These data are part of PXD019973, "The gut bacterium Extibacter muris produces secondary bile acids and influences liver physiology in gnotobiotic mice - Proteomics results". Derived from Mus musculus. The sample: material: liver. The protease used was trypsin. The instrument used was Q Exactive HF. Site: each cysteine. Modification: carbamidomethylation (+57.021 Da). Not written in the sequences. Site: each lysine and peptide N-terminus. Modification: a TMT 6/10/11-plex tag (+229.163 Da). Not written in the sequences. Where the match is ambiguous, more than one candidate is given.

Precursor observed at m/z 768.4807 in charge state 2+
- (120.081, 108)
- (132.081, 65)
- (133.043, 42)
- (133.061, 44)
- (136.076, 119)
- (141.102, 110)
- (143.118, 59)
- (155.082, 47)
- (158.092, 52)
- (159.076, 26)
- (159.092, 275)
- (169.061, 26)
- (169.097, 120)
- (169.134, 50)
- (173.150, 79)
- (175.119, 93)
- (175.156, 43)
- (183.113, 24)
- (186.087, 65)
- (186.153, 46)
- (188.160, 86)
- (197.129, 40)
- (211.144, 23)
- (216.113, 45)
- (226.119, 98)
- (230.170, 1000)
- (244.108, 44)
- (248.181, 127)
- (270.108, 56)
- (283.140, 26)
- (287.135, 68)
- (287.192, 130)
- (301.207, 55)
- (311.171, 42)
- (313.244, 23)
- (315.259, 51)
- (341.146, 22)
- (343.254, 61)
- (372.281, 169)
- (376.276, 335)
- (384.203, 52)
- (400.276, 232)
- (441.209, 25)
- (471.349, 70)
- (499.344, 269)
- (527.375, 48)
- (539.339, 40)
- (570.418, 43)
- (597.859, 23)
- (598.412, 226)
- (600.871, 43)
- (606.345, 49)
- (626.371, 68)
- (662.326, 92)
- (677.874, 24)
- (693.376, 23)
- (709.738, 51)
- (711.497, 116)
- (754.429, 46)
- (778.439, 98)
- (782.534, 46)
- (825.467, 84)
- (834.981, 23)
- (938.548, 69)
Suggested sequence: GIVVLAQSYK, high
Modified residues: only the fixed ones; Calculated monoisotopic mass: 1534.9489 Da; Matched intensity: 53%; Precursor neutral mass: 1534.947 Da; Order not shown by the fragments: none
Assignments: 136.076: Imm-Y; 230.170: cleaved tag; 287.135: AQS internal; 287.192: b1; 372.281: a2; 376.276: y1; 400.276: b2; 471.349: a3; 499.344: b3; 539.339: y2; 570.418: a4; 598.412: b4; 626.371: y3; 711.497: b5; 754.429: y4; 782.534: b6; 825.467: y5; 938.548: y6